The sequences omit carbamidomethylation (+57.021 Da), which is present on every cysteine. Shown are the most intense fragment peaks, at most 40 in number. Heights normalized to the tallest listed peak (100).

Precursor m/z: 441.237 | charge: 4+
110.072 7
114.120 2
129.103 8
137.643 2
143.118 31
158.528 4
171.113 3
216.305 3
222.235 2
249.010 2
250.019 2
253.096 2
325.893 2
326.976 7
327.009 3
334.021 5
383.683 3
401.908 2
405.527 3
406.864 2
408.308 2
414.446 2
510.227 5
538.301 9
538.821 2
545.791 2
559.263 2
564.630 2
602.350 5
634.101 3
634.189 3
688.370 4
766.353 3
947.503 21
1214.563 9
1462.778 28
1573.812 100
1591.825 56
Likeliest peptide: AVESGDKKPLRTW[+31.9898]SR
Confidence: 0.35
Next best: something unlisted 0.65
Observed mass: 1760.919 Da
Peaks accounted for:
m/z 1573.812: y(13)-18
m/z 1591.825: y(13)
m/z 143.118: a(2)
m/z 1462.778: y(12)
m/z 947.503: y(7)
m/z 538.301: y(8)(2+)
m/z 602.350: y(9)(2+)
m/z 688.370: y(11)(2+)
m/z 171.113: b(2)
m/z 401.908: y(9)(3+)

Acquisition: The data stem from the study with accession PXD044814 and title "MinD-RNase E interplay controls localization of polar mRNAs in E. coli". The sample was sourced from Escherichia coli. Digested with trypsin. The mass spectrometer used for acquisition was Q Exactive Plus. Peaks come from MaxQuant's processed lists, in which most multiply charged fragments are given as 1+.